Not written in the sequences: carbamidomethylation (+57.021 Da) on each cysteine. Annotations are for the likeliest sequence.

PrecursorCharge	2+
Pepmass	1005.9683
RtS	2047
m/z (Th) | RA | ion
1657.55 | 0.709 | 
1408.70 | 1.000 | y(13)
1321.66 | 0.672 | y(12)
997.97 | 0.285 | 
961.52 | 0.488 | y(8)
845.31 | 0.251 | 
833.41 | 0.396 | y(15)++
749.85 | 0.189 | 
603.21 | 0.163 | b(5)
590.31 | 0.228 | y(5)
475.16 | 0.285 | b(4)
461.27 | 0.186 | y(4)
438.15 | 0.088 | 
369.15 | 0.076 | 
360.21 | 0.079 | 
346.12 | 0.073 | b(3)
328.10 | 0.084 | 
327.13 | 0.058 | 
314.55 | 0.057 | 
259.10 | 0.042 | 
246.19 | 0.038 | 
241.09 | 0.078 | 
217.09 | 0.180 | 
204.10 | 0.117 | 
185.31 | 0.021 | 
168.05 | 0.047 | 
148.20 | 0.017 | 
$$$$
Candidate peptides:
#1 SEEEQSSSSVKKDETNVK (probable)
Molecular formula: C80H135N23O37 | Monoisotopic mass: 2009.9389 Da | Error: -8.4 ppm | Explained intensity: 59% | Cleavages seen: 7 of 17 | Protein: Heterogeneous nuclear ribonucleoproteins C1/C2 (HNRNPC, P07910) | Order taken from the database: S1-E3, S7-V10, K11-D13, T15-K18

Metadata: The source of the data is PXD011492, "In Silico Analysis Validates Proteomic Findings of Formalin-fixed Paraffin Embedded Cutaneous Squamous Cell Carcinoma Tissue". The sample under study is from Homo sapiens. Sample details: material: skin tissue, formalin-fixed paraffin-embedded, laser-capture microdissected; clinical group: cutaneous squamous cell carcinoma tumor. The sample was digested using trypsin. The instrument was LTQ Orbitrap.